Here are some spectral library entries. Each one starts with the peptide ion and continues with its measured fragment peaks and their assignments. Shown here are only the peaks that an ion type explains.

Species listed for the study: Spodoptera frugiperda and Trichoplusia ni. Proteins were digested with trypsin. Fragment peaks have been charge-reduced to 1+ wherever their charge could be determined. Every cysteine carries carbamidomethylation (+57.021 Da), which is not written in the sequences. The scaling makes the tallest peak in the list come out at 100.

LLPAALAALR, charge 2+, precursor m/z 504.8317
112.088: 3 immonium R-NH3;
141.102: 40 internal-PA-CO;
158.092: 6 y(1)-NH3;
169.097: 41 internal-PA;
175.119: 42 y(1);
183.149: 3 internal-LP-CO;
199.180: 39 a(2);
211.144: 2 internal-LP;
227.175: 10 b(2);
240.134: 28 internal-PAA;
271.175: 9 y(2)-NH3;
288.202: 5 y(2);
327.202: 2 internal-AALA;
342.213: 2 y(3)-NH3;
353.218: 8 internal-LPAA;
359.239: 8 y(3);
424.253: 4 internal-PAALA;
430.278: 28 y(4);
495.294: 5 internal-PAALAA;
543.362: 26 y(5);
614.398: 72 y(6);
685.435: 64 y(7);
782.488: 100 y(8)
Assignment confidence: 0.99

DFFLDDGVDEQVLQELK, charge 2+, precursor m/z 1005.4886
120.081: 89 immonium F;
129.102: 8 y(1)-H2O;
130.086: 6 y(1)-NH3;
147.113: 13 y(1);
229.118: 3 internal-LD;
233.165: 18 internal-FL-CO;
235.108: 63 a(2);
240.098: 3 internal-EQ-H2O;
242.150: 6 internal-LQ;
245.075: 3 internal-DE;
258.108: 7 internal-EQ;
260.197: 15 y(2);
261.160: 11 internal-FL;
263.103: 100 b(2);
267.149: 4 internal-FF-CO;
272.124: 4 internal-DGV;
288.082: 5 internal-DDG;
295.144: 5 internal-FF;
344.145: 4 internal-LDD;
371.191: 10 internal-LQE;
371.230: 11 y(3)-H2O;
373.134: 10 internal-DEQ;
376.186: 12 internal-FLD;
387.150: 6 internal-DDGV;
389.240: 9 y(3);
401.167: 2 internal-LDDG;
410.171: 35 b(3);
470.260: 3 internal-EQVL;
491.214: 4 internal-FLDD;
499.288: 5 y(4)-H2O;
500.275: 10 y(4)-NH3;
517.298: 16 y(4);
523.256: 4 b(4);
630.382: 26 y(5);
729.450: 9 y(6);
840.480: 3 y(7)-NH3;
857.512: 5 y(7);
968.542: 2 y(8)-H2O;
986.552: 7 y(8);
1084.546: 2 y(9)-NH3;
1101.578: 20 y(9);
1200.647: 3 y(10);
1257.667: 11 y(11);
1372.695: 7 y(12);
1470.697: 2 y(13)-NH3;
1487.722: 12 y(13);
1600.804: 4 y(14)
Assignment confidence: 0.99

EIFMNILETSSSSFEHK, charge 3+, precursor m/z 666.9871
110.072: 18 immonium H;
120.081: 100 immonium F;
129.102: 14 y(1)-H2O;
130.086: 8 y(1)-NH3;
147.113: 14 y(1);
199.180: 6 internal-IL-CO;
200.139: 23 internal-NI-CO;
215.139: 64 a(2);
225.124: 6 b(2)-H2O;
227.176: 5 internal-IL;
228.134: 15 internal-NI;
243.134: 20 b(2);
246.091: 19 internal-MN;
251.122: 16 internal-FM-CO;
266.162: 11 y(2)-H2O;
279.117: 9 internal-FM;
284.172: 17 y(2);
341.218: 5 internal-NIL;
359.173: 8 internal-MNI;
372.193: 11 b(3)-H2O;
393.160: 19 internal-FMN;
395.202: 6 y(3)-H2O;
413.210: 7 y(3);
560.285: 3 y(4);
635.289: 4 b(5);
647.314: 7 y(5);
734.347: 8 y(6);
821.381: 12 y(7);
908.414: 16 y(8);
1009.457: 24 y(9);
1120.500: 10 y(10)-H2O;
1138.504: 18 y(10);
1251.586: 20 y(11)
Assignment confidence: 0.99